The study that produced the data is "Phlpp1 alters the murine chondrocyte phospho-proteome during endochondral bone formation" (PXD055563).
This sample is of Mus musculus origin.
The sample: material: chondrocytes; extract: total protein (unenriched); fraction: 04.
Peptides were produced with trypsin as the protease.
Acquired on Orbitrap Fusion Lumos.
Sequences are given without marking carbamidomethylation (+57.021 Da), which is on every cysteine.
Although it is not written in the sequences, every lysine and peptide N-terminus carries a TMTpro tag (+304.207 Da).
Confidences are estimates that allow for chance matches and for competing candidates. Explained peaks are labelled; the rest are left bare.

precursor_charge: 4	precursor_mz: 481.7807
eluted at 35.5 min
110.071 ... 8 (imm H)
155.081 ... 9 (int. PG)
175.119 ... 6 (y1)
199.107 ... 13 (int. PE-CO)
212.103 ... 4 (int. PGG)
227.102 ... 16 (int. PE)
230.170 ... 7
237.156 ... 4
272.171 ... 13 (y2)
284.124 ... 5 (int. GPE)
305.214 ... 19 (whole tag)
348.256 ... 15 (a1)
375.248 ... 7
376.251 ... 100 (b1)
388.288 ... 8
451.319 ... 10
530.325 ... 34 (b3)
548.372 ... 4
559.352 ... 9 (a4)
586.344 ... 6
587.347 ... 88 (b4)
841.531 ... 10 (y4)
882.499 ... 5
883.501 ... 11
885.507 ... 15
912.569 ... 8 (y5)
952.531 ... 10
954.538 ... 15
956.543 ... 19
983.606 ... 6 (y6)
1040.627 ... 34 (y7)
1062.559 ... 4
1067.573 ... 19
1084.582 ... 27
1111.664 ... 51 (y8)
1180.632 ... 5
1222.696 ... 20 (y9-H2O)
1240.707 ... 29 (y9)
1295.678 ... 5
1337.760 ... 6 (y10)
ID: APGGPEAGAAHKPR
Reliability: 99%
Elemental formula: C72[13C]14H140N22[15N]4O23
Calculated mass: 1923.0936 Da
Precursor mass error: +0.1 ppm
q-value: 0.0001
Observed mass: 1923.094 Da
Order not shown by the fragments: P2-G3, H11-K12